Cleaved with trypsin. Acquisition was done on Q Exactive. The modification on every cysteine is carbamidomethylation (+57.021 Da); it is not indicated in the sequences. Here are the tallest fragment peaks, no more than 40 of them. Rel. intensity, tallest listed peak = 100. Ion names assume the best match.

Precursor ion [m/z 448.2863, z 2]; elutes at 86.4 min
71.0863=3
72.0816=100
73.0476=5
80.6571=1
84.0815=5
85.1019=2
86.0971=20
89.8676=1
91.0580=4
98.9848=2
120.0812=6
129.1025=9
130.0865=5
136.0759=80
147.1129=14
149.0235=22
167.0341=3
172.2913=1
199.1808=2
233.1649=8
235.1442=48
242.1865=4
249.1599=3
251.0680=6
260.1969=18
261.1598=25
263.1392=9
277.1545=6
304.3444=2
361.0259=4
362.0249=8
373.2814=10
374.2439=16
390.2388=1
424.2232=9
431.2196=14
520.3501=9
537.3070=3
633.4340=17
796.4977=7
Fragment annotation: 147.1129 [y1] | 260.1969 [y2] | 373.2814 [y3] | 520.3501 [y4] | 633.4340 [y5] | 796.4977 [y6] | 263.1392 [b2] | 129.1025 [y1-H2O] | 130.0865 [y1-NH3] | 242.1865 [y2-H2O] | 390.2388 [y6-NH3 2+] | 235.1442 [a2] | 233.1649 [internal-LF-CO] | 249.1599 [internal-YL-CO] | 261.1598 [internal-LF] | 277.1545 [internal-YL] | 374.2439 [internal-LFL] | 424.2232 [internal-YLF] | 537.3070 [internal-YLFL] | 72.0816 [imm(V)] | 84.0815 [imm(K-NH3)] | 86.0971 [imm(L/I)] | 120.0812 [imm(F)] | 136.0759 [imm(Y)]
Proposed peptide: VYLFLLK
How sure: 0.99
Also possible: none in contention
Modified residues: none
Molecular formula: C47H74N8O9
Precursor mass error: +0.2 ppm
Share of listed intensity explained: 84%
Cleavages seen: 6 of 6
Measured neutral mass: 894.558 Da
Order not shown by the fragments: none